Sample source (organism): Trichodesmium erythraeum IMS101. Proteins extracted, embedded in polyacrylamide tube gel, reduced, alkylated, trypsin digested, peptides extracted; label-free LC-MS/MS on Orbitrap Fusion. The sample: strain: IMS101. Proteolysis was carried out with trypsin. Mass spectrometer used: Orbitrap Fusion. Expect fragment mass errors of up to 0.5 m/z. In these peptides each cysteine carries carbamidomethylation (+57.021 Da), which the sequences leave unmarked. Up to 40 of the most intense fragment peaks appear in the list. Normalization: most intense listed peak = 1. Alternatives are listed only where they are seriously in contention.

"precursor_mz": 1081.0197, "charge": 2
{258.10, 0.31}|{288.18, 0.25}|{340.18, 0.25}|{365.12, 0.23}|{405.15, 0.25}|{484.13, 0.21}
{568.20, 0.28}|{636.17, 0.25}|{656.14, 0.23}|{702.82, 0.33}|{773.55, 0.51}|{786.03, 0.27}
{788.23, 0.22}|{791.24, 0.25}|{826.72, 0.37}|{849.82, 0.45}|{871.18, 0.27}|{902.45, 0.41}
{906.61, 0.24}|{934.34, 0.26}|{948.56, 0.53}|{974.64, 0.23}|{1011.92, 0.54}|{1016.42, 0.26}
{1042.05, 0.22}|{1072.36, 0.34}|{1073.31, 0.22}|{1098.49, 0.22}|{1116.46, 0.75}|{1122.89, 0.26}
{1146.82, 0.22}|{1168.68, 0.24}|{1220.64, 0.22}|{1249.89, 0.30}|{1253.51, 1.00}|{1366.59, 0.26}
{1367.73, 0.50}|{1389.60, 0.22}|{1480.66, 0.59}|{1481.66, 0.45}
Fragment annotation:
288.18 y2 +LR
1116.46 y10
1253.51 y11 +H
1366.59 y12 +L
1480.66 y13 +N
258.10 b3 +ADA
405.15 b4 +F
568.20 b5 +Y
1389.60 b12
1098.49 y10-H2O
1072.36 precursor-H2O 2+
1481.66 y13 13C
Peptide call: ADAFYINLHTENNPSGELR
Probability: 99%
Could also be: none close
Elemental formula: C94H141N27O32
Calculated monoisotopic mass: 2160.0236 Da
Intensity explained: 37%
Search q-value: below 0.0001
Organism: Trichodesmium erythraeum